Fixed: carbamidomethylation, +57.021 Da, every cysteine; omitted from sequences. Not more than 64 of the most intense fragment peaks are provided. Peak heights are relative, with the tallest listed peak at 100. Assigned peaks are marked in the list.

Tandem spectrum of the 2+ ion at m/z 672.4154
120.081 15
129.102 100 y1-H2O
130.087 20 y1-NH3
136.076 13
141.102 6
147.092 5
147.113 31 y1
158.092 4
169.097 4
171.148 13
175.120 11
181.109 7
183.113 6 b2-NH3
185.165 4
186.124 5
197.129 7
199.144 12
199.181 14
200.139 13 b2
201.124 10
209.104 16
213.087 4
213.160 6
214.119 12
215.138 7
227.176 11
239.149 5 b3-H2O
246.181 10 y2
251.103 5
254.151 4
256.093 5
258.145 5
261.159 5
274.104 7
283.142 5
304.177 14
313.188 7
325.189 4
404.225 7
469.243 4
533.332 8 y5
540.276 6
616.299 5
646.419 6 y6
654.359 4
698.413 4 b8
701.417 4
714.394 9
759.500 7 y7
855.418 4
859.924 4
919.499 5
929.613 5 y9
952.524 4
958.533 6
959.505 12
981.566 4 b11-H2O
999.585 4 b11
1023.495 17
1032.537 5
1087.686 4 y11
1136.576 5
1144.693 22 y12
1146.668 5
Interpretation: AKGGTGLIITSVVK
Est. probability: 99%
Other possibilities: -
PTMs: none | Molecular formula: C60H110N16O18 | Mass error: -1.6 ppm | Intensity explained: 41% | Measured neutral mass: 1342.816 Da

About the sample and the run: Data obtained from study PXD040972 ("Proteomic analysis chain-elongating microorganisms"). Sample conditions: organism: Clostridium kluyveri-dominated enrichment culture; material: cell pellet; medium: mineral medium. Protein cleavage by trypsin. Setup: Q Exactive, HCD.